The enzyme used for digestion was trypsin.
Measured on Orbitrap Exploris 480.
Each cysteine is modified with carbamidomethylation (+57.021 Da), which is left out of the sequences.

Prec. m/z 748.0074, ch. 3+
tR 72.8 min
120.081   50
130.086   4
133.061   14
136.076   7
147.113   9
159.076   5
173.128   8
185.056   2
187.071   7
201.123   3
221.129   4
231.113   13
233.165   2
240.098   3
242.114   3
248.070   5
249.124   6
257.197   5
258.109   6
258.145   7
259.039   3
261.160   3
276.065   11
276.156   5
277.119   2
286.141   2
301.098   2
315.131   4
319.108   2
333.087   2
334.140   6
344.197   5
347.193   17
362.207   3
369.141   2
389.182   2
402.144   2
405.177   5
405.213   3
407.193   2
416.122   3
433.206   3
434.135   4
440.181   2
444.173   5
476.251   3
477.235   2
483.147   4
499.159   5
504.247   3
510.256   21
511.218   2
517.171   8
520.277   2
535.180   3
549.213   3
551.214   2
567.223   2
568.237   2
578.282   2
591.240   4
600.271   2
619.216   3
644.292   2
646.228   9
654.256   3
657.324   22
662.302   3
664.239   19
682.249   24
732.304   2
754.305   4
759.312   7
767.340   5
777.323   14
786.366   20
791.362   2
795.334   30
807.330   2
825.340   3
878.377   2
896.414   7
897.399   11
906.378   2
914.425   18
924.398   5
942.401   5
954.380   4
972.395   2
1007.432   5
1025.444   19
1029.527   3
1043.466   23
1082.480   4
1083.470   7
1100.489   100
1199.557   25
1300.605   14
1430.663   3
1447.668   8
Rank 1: DCGTTFIFTVGEQEFYAEK
Confidence: very strong
Chemical formula: C101H144N22O34S
Theoretical neutral mass: 2240.9936 Da
Mass error: +3.0 ppm
Bond coverage: 15 of 18
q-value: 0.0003
Explained peaks: 120.081 F immonium; 130.086 y1-NH3; 136.076 Y immonium; 147.113 y1; 159.076 int. GT; 173.128 int. TV-CO; 187.071 int. GE; 201.123 int. TV; 221.129 int. TF-CO; 231.113 int. TF-H2O; 233.165 int. FI-CO; 240.098 int. EQ-H2O; 248.070 a2; 249.124 int. TF; 258.109 int. EQ; 258.145 y2-H2O; 261.160 int. FI; 276.065 b2; 276.156 y2; 277.119 int. EF; 286.141 int. VGE; 301.098 int. CGT-H2O; 315.131 int. GEQ; 319.108 int. CGT; 333.087 b3; 344.197 int. TFI-H2O; 347.193 y3; 362.207 int. TFI; 405.177 int. QEF; 405.213 int. FTVG; 407.193 int. GTTF; 416.122 b4-H2O; 434.135 b4; 440.181 int. EFY; 444.173 int. GEQE; 510.256 y4; 511.218 int. EFYA; 517.171 b5-H2O; 535.180 b5; 568.237 int. QEFY; 654.256 a6; 657.324 y5; 664.239 b6-H2O; 682.249 b6; 767.340 a7; 777.323 b7-H2O; 786.366 y6; 795.334 b7; 896.414 y7-H2O; 897.399 y7-NH3; 914.425 y7; 924.398 b8-H2O; 942.401 b8; 1025.444 b9-H2O; 1082.480 y9-H2O; 1083.470 y9-NH3; 1100.489 y9; 1300.605 y11; 1447.668 y12